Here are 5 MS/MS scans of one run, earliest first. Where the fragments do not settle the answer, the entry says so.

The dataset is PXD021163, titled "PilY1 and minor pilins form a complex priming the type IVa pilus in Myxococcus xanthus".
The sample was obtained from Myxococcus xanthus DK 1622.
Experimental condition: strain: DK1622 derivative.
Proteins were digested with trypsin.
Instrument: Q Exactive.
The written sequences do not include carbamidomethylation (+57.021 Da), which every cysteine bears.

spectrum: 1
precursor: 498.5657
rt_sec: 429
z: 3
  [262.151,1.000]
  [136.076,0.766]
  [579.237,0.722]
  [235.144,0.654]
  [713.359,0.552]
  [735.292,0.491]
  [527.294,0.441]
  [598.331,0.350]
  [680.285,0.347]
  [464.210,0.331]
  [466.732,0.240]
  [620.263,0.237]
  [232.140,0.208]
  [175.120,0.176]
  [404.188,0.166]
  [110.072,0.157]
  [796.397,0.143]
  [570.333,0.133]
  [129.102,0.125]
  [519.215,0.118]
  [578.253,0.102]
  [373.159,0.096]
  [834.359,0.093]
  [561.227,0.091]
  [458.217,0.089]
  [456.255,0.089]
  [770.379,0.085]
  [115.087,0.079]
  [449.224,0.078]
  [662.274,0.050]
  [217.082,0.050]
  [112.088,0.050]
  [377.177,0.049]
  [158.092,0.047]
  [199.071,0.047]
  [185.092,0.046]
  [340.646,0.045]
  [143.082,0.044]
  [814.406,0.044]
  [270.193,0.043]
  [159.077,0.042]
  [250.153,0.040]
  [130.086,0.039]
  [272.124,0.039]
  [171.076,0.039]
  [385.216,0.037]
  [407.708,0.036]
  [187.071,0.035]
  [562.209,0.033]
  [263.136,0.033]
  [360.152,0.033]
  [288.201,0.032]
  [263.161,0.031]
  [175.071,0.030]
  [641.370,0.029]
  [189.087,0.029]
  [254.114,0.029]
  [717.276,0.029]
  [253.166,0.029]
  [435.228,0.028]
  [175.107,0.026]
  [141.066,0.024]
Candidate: unidentified
Seems to contain ions of: LRDAAADTTNSDSR [z=3] - 175.12 -> y1, 262.15 -> y2, 270.19 -> b2, 377.18 -> y3, 385.22 -> b3, 456.26 -> b4, 464.21 -> y4, 527.29 -> b5, 578.25 -> y5, 598.33 -> b6, 713.36 -> b7, 814.41 -> b8

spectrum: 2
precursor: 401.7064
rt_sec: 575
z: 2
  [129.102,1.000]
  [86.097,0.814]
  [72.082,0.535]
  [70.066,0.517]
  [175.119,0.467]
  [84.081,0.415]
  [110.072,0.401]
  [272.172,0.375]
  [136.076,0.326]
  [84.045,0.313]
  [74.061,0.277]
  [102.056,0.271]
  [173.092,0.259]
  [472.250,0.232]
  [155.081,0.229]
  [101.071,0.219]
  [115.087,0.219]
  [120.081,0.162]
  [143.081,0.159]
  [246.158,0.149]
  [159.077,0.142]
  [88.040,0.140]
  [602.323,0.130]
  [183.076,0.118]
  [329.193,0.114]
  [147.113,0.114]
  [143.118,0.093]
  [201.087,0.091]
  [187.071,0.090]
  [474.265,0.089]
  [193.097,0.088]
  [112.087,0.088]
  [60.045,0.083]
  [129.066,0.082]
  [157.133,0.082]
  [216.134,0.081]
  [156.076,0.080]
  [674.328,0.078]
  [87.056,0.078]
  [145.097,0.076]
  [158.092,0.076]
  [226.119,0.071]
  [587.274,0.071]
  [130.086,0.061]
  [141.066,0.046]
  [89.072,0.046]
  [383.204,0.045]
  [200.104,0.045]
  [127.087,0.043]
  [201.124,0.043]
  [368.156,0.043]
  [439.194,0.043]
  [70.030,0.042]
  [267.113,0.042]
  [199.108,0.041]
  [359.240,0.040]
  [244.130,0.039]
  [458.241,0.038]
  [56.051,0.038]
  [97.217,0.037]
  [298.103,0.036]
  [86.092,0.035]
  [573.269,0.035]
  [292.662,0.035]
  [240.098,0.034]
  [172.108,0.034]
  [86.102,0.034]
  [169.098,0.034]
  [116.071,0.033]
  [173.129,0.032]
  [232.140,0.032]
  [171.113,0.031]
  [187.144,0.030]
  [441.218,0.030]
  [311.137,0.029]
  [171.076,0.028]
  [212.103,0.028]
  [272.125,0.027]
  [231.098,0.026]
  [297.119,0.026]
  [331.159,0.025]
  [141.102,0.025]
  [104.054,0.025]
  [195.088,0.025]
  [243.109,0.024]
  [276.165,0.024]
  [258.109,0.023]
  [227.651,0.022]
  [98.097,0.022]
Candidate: TGATEPAR
Confidence in the match: doubtful, 30%
Not ruled out: AEQDLAR [doubtful, 30%]; other [tentative, 40%]
Marked peaks (top candidate): 70.07 -> imm P, 74.06 -> a1, 84.05 -> imm E-H2O, 102.06 -> imm E, 112.09 -> imm R-NH3, 141.07 -> b2-H2O, 158.09 -> y1-NH3, 159.08 -> b2, 175.12 -> y1, 212.10 -> b3-H2O, 246.16 -> y2, 331.16 -> b4, 472.25 -> y4

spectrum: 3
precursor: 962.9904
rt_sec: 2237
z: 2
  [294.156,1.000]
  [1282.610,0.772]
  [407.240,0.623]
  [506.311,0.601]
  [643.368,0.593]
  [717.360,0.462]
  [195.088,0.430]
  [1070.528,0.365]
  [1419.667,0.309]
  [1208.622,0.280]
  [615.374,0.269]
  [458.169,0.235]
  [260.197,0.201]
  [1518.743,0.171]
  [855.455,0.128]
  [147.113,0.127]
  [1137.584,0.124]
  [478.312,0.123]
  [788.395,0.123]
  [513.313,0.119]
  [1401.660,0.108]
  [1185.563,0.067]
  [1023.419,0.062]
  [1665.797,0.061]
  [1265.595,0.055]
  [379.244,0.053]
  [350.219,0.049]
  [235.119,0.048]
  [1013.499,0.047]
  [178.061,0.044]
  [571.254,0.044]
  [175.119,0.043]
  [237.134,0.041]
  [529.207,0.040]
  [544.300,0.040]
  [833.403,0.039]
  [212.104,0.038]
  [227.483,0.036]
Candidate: GHVIVHPDGPQAPNMDLK
Confidence in the match: confident, 99%
PTMs: none
Explained intensity: 95%
Backbone bonds with an ion: 12 of 17
Species: Myxococcus xanthus
Marked peaks: 147.11 -> y1, 195.09 -> b2, 212.10 -> internal PN, 235.12 -> internal HP, 237.13 -> internal HV, 260.20 -> y2, 294.16 -> b3, 350.22 -> internal HVI, 379.24 -> a4, 407.24 -> b4, 458.17 -> internal PNMD, 478.31 -> a5, 506.31 -> b5, 571.25 -> internal PNMDL, 615.37 -> a6, 643.37 -> b6, 717.36 -> y6, 788.40 -> y7, 833.40 -> b16^2+, 855.46 -> b8, 1013.50 -> y9, 1070.53 -> y10, 1137.58 -> b11, 1185.56 -> y11, 1208.62 -> b12, 1265.60 -> y12-NH3, 1282.61 -> y12, 1401.66 -> y13-H2O, 1419.67 -> y13, 1518.74 -> y14, 1665.80 -> b16

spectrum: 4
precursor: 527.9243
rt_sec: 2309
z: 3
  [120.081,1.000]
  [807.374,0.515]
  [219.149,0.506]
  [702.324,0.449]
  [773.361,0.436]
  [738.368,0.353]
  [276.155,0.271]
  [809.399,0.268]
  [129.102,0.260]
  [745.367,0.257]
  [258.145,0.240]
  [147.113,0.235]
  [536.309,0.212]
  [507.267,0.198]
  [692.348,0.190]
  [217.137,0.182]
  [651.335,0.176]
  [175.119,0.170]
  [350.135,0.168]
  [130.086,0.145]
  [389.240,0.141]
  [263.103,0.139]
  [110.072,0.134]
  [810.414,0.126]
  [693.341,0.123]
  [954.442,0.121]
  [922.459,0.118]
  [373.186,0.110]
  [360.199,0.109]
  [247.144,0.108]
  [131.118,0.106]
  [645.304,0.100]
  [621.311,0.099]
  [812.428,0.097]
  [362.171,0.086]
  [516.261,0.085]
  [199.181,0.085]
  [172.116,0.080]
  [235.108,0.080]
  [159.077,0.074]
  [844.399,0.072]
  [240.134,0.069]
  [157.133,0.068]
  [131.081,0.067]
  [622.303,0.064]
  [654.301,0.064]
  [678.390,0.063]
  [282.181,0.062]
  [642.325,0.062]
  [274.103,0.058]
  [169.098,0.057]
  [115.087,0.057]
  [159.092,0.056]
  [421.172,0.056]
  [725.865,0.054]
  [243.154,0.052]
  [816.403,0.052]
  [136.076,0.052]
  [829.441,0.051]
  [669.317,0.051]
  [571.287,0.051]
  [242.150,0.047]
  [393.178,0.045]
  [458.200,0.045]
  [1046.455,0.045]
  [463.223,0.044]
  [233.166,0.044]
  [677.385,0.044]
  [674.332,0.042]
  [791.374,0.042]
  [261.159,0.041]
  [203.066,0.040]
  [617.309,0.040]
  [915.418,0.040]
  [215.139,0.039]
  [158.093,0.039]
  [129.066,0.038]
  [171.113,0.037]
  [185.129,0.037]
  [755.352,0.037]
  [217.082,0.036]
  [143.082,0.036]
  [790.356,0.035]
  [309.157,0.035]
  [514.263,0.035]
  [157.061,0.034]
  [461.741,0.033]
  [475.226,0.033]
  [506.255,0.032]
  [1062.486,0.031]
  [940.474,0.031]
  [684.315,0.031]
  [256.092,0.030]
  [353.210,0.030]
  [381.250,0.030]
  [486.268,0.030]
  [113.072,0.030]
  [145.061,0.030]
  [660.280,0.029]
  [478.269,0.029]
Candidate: MIRDEGAASDFIEK
Confidence in the match: confident, 99%
PTMs: none
Explained intensity: 57%
Backbone bonds with an ion: 12 of 13
Species: Myxococcus xanthus
Marked peaks: 115.09 -> internal AA-CO, 120.08 -> imm F, 129.07 -> internal GA, 129.10 -> y1-H2O, 130.09 -> y1-NH3, 131.08 -> internal AS-CO, 143.08 -> internal AA, 147.11 -> y1, 159.08 -> internal AS, 203.07 -> internal SD, 217.14 -> a2, 233.17 -> internal FI-CO, 235.11 -> internal DF-CO, 256.09 -> internal ASD-H2O, 258.15 -> y2-H2O, 261.16 -> internal FI, 263.10 -> internal DF, 274.10 -> internal ASD, 276.16 -> y2, 350.14 -> internal SDF, 389.24 -> y3, 421.17 -> internal ASDF, 458.20 -> internal RDEG, 514.26 -> internal IRDE, 516.26 -> b4, 536.31 -> y4, 617.31 -> a5, 645.30 -> b5, 651.34 -> y5, 669.32 -> y12^2+, 674.33 -> a6, 684.32 -> b6-H2O, 702.32 -> b6, 725.87 -> y13^2+, 738.37 -> y6, 745.37 -> a7, 755.35 -> b7-H2O, 773.36 -> b7, 809.40 -> y7, 816.40 -> a8, 844.40 -> b8, 1046.46 -> b10
Probable second peptide in the scan: VFDANFGQR [z=2] - 175.12 -> y1, 247.14 -> b2, 360.20 -> y3, 362.17 -> b3, 507.27 -> y4, 621.31 -> y5, 692.35 -> y6, 807.37 -> y7, 954.44 -> y8

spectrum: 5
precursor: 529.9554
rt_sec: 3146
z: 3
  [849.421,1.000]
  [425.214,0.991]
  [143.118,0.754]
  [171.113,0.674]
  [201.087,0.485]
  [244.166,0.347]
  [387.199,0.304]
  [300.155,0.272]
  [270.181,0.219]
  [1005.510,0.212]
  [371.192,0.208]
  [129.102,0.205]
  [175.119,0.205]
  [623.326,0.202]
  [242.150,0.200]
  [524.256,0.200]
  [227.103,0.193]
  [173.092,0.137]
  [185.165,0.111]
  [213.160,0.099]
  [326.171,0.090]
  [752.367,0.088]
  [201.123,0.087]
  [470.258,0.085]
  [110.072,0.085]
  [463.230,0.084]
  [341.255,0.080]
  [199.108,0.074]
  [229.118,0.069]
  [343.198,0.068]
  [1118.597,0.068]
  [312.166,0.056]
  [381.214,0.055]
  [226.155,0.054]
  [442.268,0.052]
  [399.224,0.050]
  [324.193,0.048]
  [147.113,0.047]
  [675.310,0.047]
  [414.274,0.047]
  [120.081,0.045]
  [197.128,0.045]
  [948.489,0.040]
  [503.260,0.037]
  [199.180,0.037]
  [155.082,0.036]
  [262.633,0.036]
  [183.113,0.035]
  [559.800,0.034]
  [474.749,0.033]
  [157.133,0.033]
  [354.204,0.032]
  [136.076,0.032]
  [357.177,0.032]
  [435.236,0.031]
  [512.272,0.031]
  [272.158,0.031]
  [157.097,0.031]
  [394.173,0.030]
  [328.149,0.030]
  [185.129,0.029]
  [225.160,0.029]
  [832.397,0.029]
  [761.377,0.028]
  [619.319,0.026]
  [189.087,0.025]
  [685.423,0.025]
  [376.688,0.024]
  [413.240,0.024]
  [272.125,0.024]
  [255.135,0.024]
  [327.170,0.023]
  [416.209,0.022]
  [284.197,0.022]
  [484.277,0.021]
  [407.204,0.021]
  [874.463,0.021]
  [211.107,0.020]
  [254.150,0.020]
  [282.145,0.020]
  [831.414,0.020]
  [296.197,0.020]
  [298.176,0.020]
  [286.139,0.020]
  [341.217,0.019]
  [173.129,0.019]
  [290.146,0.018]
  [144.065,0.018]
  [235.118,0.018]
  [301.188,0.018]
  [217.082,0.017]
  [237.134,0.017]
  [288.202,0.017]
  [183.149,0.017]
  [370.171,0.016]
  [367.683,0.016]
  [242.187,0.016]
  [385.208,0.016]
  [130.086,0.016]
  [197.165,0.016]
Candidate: AVAEVLGVPEVHPDR
Confidence in the match: confident, 99%
PTMs: none
Explained intensity: 83%
Backbone bonds with an ion: 13 of 14
Species: Myxococcus xanthus
Marked peaks: 110.07 -> imm H, 129.10 -> internal GV-CO, 143.12 -> a2, 157.10 -> internal GV, 171.11 -> b2, 173.09 -> internal AE-CO, 175.12 -> y1, 185.17 -> internal VL-CO, 197.13 -> internal VP, 199.11 -> internal PE-CO, 201.09 -> internal AE, 201.12 -> internal EV-CO, 211.11 -> internal EV-H2O, 213.16 -> internal VL, 227.10 -> internal PE, 229.12 -> internal EV, 235.12 -> internal HP, 237.13 -> internal VH, 242.15 -> b3, 254.15 -> internal GVP, 262.63 -> y4^2+, 270.18 -> internal VLG, 282.15 -> internal VAE-H2O, 290.15 -> y2, 300.16 -> internal VAE, 312.17 -> y5^2+, 326.17 -> internal VPE, 343.20 -> a4, 367.68 -> y6-H2O^2+, 370.17 -> y3-NH3, 371.19 -> b4, 376.69 -> y6^2+, 387.20 -> y3, 399.22 -> internal VAEV, 413.24 -> internal AEVL, 416.21 -> y7-H2O^2+, 425.21 -> y7^2+, 442.27 -> a5, 463.23 -> internal PEVH, 470.26 -> b5, 474.75 -> y8^2+, 503.26 -> y9^2+, 524.26 -> y4, 559.80 -> y10^2+, 623.33 -> y5, 675.31 -> internal PEVHPD, 752.37 -> y6, 831.41 -> y7-H2O, 832.40 -> y7-NH3, 849.42 -> y7, 948.49 -> y8, 1005.51 -> y9, 1118.60 -> y10